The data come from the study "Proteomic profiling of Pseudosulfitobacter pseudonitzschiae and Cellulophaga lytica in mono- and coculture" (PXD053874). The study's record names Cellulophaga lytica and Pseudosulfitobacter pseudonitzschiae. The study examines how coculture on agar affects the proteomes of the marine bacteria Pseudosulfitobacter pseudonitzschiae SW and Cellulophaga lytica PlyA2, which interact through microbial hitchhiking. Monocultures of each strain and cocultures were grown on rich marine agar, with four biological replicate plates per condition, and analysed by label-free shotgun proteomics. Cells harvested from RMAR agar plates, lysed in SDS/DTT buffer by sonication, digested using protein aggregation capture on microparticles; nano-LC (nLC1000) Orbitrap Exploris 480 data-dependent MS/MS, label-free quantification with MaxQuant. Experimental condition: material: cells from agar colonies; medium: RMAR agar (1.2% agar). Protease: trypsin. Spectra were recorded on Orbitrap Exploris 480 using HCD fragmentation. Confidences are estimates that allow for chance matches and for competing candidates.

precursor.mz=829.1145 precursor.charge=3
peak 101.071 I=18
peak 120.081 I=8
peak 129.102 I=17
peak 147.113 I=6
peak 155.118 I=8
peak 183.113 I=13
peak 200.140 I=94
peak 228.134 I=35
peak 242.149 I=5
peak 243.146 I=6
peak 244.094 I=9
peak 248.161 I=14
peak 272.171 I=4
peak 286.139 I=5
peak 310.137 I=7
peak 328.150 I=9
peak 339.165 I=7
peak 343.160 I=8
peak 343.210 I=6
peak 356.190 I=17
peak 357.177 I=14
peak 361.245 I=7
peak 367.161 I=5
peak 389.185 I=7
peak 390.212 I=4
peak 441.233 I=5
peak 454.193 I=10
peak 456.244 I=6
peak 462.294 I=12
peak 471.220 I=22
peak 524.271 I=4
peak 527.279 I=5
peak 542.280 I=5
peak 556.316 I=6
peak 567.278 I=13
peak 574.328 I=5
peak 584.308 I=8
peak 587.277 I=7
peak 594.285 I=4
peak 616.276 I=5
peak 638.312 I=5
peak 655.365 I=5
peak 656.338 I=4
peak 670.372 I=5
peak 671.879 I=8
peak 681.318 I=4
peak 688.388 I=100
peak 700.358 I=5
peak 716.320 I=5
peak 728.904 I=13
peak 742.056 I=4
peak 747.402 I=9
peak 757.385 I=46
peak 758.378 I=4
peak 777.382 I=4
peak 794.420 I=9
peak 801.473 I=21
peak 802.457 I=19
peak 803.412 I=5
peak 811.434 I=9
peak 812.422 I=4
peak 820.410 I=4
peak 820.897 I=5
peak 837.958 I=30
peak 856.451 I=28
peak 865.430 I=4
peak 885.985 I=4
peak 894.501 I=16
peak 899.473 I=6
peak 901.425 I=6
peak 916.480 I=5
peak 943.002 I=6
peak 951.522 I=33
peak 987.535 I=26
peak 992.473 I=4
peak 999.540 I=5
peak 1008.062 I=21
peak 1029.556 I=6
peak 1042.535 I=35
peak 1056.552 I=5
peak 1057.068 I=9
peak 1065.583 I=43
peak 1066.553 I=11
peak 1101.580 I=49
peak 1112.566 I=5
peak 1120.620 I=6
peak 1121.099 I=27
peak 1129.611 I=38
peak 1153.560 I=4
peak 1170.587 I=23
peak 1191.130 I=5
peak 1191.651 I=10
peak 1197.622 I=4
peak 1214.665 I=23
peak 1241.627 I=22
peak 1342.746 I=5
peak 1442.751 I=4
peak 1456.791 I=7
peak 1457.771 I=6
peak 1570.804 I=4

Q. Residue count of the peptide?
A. Length: 22 residues.

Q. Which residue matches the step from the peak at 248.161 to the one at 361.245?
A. The spacing of 113.084 matches leucine or isoleucine (L/I), whose residue mass is 113.084.

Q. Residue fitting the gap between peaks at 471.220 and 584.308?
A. A residue mass of 113.084, that of leucine or isoleucine (L/I), matches the observed gap of 113.088.

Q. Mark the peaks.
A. 147.11 is y1 | 248.16 is y2 | 361.25 is y3 | 462.29 is y4 | 688.39 is y6 | 801.47 is y7 | 987.54 is y9 | 1101.58 is y10 | 1214.67 is y11 | 671.88 is y12++ | 1456.79 is y13 | 728.90 is y13++ | 837.96 is y15++ | 894.50 is y16++ | 951.52 is y17++ | 1008.06 is y18++ | 1065.58 is y19++ | 1129.61 is y20++ | 228.13 is b2 | 356.19 is b3 | 471.22 is b4 | 584.31 is b5 | 811.43 is b7 | 899.47 is b16++ | 129.10 is y1-H2O | 670.37 is y6-H2O | 885.99 is y16-NH3++ | 943.00 is y17-NH3++ | 1057.07 is y19-NH3++ | 1121.10 is y20-NH3++ | 339.17 is b3-NH3 | 454.19 is b4-NH3 | 567.28 is b5-NH3 | 681.32 is b6-NH3 | 200.14 is a2 | 242.15 is int LQ | 243.15 is int NK | 244.09 is int QD | 328.15 is int PET | 343.16 is int DLN | 357.18 is int LQD | 390.21 is int FNK | 441.23 is int IPET | 456.24 is int DLNL | 542.28 is int PETIT | 101.07 is Imm-Q | 120.08 is Imm-F

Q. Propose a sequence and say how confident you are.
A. {"NLQDLNLAFNKINGEIPETITK": "very strong"}

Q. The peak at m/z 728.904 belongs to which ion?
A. m/z 728.904 is y13++: the last 13 residues (NKINGEIPETITK), charge 2+.

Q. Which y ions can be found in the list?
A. y1, y2, y3, y4, y6, y7, y9, y10, y11, y12, y13, y15, y16, y17, y18, y19 and y20.

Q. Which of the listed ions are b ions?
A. b2, b3, b4, b5, b7 and b16.

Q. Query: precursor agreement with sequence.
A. From the calculated m/z, 829.1147, an error of -0.3 ppm follows.